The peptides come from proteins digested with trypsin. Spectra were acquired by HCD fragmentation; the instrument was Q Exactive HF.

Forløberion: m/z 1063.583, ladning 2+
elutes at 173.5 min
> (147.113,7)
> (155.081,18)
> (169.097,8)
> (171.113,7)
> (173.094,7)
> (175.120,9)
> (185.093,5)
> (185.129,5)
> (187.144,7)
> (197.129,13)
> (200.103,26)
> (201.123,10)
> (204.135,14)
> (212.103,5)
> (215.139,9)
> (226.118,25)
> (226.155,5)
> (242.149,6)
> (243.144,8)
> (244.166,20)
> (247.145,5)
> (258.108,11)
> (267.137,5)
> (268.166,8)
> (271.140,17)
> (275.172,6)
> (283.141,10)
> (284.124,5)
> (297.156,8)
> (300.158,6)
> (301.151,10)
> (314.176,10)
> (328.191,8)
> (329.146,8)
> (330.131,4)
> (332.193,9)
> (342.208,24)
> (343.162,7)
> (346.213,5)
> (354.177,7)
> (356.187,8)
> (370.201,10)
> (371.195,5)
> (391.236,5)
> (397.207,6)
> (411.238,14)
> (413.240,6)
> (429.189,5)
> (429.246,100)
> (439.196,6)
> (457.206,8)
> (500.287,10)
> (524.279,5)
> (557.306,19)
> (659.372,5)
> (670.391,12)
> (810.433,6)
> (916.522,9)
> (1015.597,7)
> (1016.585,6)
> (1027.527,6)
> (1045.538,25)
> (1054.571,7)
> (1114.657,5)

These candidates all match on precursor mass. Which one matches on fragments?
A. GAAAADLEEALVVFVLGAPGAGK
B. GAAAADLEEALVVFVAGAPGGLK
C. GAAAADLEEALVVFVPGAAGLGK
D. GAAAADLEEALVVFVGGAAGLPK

Answer: A
Matches among the b and y ions: 14 for A, 8 for B, 9 for C and 9 for D.

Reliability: 0.99
Explained peaks: y1 147.113, b3 200.103, y2 204.135, internal GAP 226.118, internal LGA 242.149, a4 243.144, internal AAD 258.108, b4 271.140, y3 275.172, internal GAPG 283.141, internal APGA 297.156, internal ADL 300.158, internal AAAD 329.146, internal EEA 330.131, y4 332.193, internal VVF 346.213, internal AADL 371.195, internal EALV 413.240, y5 429.246, b6-H2O 439.196, b6 457.206, y6 500.287, y7 557.306, y8 670.391, y10 916.522, y11 1015.597, precursor-H2O 2+ 1054.571, y12 1114.657